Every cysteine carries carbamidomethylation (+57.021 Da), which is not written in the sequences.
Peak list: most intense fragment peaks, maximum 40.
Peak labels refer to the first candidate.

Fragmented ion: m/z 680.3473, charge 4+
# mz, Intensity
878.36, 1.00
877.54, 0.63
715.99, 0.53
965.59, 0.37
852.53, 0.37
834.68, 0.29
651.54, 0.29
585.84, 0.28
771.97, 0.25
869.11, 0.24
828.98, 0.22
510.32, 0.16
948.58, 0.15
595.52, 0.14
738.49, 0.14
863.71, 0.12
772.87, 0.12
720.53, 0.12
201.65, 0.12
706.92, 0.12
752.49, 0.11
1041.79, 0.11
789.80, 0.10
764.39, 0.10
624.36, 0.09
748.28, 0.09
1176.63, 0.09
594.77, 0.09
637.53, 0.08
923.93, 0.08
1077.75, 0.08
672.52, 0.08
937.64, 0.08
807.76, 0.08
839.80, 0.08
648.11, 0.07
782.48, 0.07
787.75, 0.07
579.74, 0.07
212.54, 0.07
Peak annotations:
* 637.53 = b_6
* 651.54 = y_10^2+
* 720.53 = b_7-H2O
* 738.49 = b_7
* 764.39 = y_19^3+ or y_6-H2O
* 771.97 = y_12^2+
* 782.48 = y_6
* 828.98 = y_13^2+
* 852.53 = b_8
* 877.54 = y_14^2+
* 937.64 = a_9
* 948.58 = b_9-NH3
* 965.59 = b_9
* 1041.79 = y_17^2+
* 1176.63 = b_11
Assignment: DILSHATNLPNIQLYWGSYNSRR (confidence 99%)
Modified residues: none
Molecular formula: C121H184N36O36
Calculated monoisotopic mass: 2717.3674 Da
Precursor mass error: -2.7 ppm
Matched intensity: 42%
Backbone bonds with an ion: 8 of 22
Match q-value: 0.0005
Protein match: Protein NDRG2 (NDRG2, A0A6J0UQN1)

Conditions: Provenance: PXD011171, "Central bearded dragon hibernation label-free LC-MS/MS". The sample under study is from Pogona vitticeps. Protein digestion was performed with trypsin. What were the spectra measured on? Orbitrap Fusion Lumos. Fragment m/z values are accurate only to about 0.5.